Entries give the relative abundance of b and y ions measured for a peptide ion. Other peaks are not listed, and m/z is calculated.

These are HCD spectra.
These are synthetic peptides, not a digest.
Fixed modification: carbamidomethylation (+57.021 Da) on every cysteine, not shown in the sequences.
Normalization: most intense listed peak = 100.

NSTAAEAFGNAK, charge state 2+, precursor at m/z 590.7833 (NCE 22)
147.113 4 y1
202.082 56 b2
218.150 6 y2
303.130 14 b3
332.193 5 y3
374.167 17 b4
389.214 22 y4
439.722 2 y9²⁺
445.204 13 b5
490.246 17 y10²⁺
533.762 10 y11²⁺
536.283 28 y5
574.247 9 b6
607.320 44 y6
645.284 7 b7
736.362 59 y7
792.352 4 b8
807.400 96 y8
849.374 1 b9
878.437 100 y9
979.484 76 y10
1034.454 1 b11
1066.516 4 y11

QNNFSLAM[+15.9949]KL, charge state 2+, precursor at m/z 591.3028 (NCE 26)
132.102 9 y1
243.109 23 b2
260.197 48 y2
357.152 12 b3
407.232 35 y3
470.252 4 y8²⁺
478.269 69 y4
504.220 6 b4
525.755 10 b9²⁺
678.385 100 y6
704.336 3 b6
775.373 3 b7
825.454 31 y7
939.497 37 y8
1053.540 13 y9

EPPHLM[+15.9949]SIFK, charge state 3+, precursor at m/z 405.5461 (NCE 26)
147.113 12 y1
294.181 22 y2
321.170 1 y5²⁺
377.712 2 y6²⁺
407.265 4 y3
446.241 44 y7²⁺
494.297 18 y4
494.768 100 y8²⁺
543.294 3 y9²⁺
641.333 6 y5
754.417 20 y6
891.476 5 y7

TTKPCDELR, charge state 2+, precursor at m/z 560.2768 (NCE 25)
175.119 2 y1
203.103 8 b2
288.203 11 y2
331.198 7 b3
395.182 6 y6²⁺
417.246 6 y3
428.250 1 b4
459.229 49 y7²⁺
509.753 6 y8²⁺
532.273 1 y4
692.303 2 y5
703.308 3 b6
789.356 100 y6
832.351 6 b7
917.451 8 y7
945.435 1 b8
1018.499 1 y8

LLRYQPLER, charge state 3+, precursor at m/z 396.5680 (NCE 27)
175.119 15 y1
192.142 2 b3²⁺
227.175 4 b2
257.653 22 y4²⁺
273.674 1 b4²⁺
304.162 19 y2
337.703 5 b5²⁺
383.277 8 b3
386.229 2 b6²⁺
403.214 1 y6²⁺
417.246 21 y3
481.264 43 y7²⁺
514.298 89 y4
537.806 100 y8²⁺
546.340 7 b4
642.357 1 y5
674.398 18 b5
771.451 1 b6
805.420 3 y6

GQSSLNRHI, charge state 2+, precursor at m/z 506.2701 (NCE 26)
132.102 2 y1
186.087 47 b2
269.161 9 y2
273.119 11 b3
326.698 1 y5²⁺
360.151 1 b4
370.214 7 y6²⁺
413.730 39 y7²⁺
425.262 5 y3
440.723 43 b8²⁺
473.235 2 b5
477.759 8 y8²⁺
539.305 22 y4
652.389 18 y5
739.421 32 y6
743.379 10 b7
826.453 100 y7
880.438 11 b8

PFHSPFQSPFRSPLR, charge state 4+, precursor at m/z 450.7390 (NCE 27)
175.119 15 y1
235.113 6 b4²⁺
283.640 8 b5²⁺
291.508 5 y7³⁺
357.174 9 b6²⁺
382.187 13 b3
388.232 4 y6²⁺
421.203 11 b7²⁺
436.759 57 y7²⁺
444.579 30 y11³⁺
469.219 20 b4
473.589 7 y12³⁺
480.275 83 y8²⁺
544.304 100 y9²⁺
617.838 42 y10²⁺
666.365 37 y11²⁺
709.881 11 y12²⁺
713.341 5 b6

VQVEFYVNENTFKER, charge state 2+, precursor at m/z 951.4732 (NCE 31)
175.119 8 y1
228.134 100 b2
304.162 7 y2
327.203 26 b3
432.257 8 y3
456.245 16 b4
519.254 2 y8²⁺
568.788 2 y9²⁺
579.325 6 y4
603.314 7 b5
650.320 5 y10²⁺
680.373 5 y5
723.854 8 y11²⁺
766.377 6 b6
788.376 7 y12²⁺
794.416 12 y6
837.910 14 y13²⁺
865.445 2 b7
901.939 3 y14²⁺
923.458 10 y7
1037.501 44 y8
1108.531 1 b9
1136.569 36 y9
1222.574 1 b10
1299.633 34 y10
1446.701 23 y11
1575.744 18 y12
1674.812 14 y13
1727.828 1 b14
1802.871 1 y14

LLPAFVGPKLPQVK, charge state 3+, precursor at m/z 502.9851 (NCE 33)
147.113 18 y1
227.175 29 b2
246.181 9 y2
324.228 1 b3
374.240 1 y3
405.266 2 y7²⁺
433.777 6 y8²⁺
471.293 28 y4
483.311 7 y9²⁺
556.845 24 y10²⁺
584.377 5 y5
592.364 33 y11²⁺
640.890 100 y12²⁺
641.402 75 b6
809.524 8 y7
866.546 19 y8
965.614 6 y9
1112.683 3 y10
1183.720 1 y11

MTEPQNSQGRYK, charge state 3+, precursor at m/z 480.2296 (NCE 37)
147.113 7 y1
233.095 16 b2
262.153 1 y4²⁺
310.176 7 y2
326.182 1 y5²⁺
362.138 3 b3
369.698 4 y6²⁺
426.720 5 y7²⁺
459.191 1 b4
466.277 3 y3
490.749 10 y8²⁺
523.299 37 y4
539.275 100 y9²⁺
603.797 2 y10²⁺
651.357 23 y5
701.292 1 b6
738.389 39 y6
852.432 69 y7
980.491 23 y8
1077.544 25 y9

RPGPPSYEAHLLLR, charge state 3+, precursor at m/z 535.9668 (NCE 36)
175.119 64 y1
204.621 6 b4²⁺
253.148 5 b5²⁺
254.161 21 b2
288.203 14 y2
311.183 26 b3
326.219 52 y5²⁺
361.737 18 y6²⁺
401.287 56 y3
408.235 7 b4
426.259 9 y7²⁺
442.717 5 b8²⁺
478.235 5 b9²⁺
514.371 100 y4
546.765 21 b10²⁺
592.320 44 b6
603.307 9 b11²⁺
648.359 11 y11²⁺
651.430 47 y5
722.467 45 y6
755.383 29 b7
851.510 20 y7
884.426 50 b8
955.463 47 b9
1014.573 9 y8
1101.605 6 y9
1198.658 8 y10

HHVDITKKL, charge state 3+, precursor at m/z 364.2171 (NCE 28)
132.102 10 y1
138.066 5 b2²⁺
187.600 2 b3²⁺
194.650 1 y3²⁺
245.114 73 b4²⁺
245.173 10 y4²⁺
260.197 54 y2
275.125 97 b2
301.656 1 b5²⁺
301.715 18 y5²⁺
359.229 4 y6²⁺
374.194 16 b3
388.292 21 y3
408.763 4 y7²⁺
416.227 1 b7²⁺
477.293 16 y8²⁺
480.275 10 b8²⁺
489.220 100 b4
489.340 44 y4
602.305 16 b5
602.424 10 y5
717.451 9 y6
816.519 2 y7
831.447 4 b7